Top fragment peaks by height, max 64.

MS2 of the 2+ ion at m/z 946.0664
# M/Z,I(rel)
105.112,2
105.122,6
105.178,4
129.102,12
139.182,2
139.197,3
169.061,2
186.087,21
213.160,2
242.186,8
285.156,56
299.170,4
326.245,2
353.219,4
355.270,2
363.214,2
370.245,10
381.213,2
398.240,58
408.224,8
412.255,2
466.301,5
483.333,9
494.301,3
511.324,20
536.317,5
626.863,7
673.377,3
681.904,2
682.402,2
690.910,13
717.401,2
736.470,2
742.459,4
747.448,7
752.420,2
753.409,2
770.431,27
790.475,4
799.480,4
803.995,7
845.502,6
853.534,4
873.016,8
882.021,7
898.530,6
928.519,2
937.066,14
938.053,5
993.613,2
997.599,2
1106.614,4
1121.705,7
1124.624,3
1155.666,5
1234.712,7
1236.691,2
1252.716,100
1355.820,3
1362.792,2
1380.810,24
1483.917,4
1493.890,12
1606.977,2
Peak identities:
y11 1252.716
b4 398.240
b3 285.156
y6 770.431
y12 1380.810
b2 186.087
b5 511.324
precursor-H2O^2+ 937.066
y12^2+ 690.910
y1-H2O 129.102
y13 1493.890
a4 370.245
a5 483.333
y3 408.224
b16^2+ 873.016
internal-IK 242.186
y11^2+ 626.863
b11 1121.705
y14^2+ 803.995
y11-H2O 1234.712
y13^2+ 747.448
y7 898.530
y10 1155.666
y4 536.317
b14 1483.917
y15^2+ 853.534
b15-H2O^2+ 790.475
b14^2+ 742.459
b15^2+ 799.480
b5-NH3 494.301
b13 1355.820
y5 673.377
y14 1606.977
b2-NH3 169.061
b10 993.613
y8 997.599
internal-VII 326.245
b4-NH3 381.213
internal-KPH 363.214
y12-NH3^2+ 682.402
internal-VI 213.160
y12-H2O 1362.792
internal-IIK 355.270
y12-H2O^2+ 681.904
b7 736.470
y6-NH3 753.409
Rank 1: GQVIIKPGTVKPHKNFK, confident, 99%
Modified residues: none
Calculated monoisotopic mass: 1890.1203 Da
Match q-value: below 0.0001
Precursor neutral mass: 1890.118 Da
Residues the ladder does not order: G1-Q2, G8-T9

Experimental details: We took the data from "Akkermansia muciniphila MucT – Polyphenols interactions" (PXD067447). The sample was obtained from Akkermansia muciniphila ATCC BAA-835. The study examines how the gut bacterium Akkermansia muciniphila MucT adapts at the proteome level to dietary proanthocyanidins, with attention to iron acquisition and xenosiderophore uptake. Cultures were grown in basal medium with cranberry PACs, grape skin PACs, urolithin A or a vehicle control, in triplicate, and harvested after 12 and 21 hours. Recorded for this sample: strain: MucT (ATCC BAA-835); material: cells; medium: basal medium; treatment: vehicle control; time: 12 h. Enzymatic digestion was performed using trypsin. Fragment spectra were generated by HCD and measured on Orbitrap Exploris 480.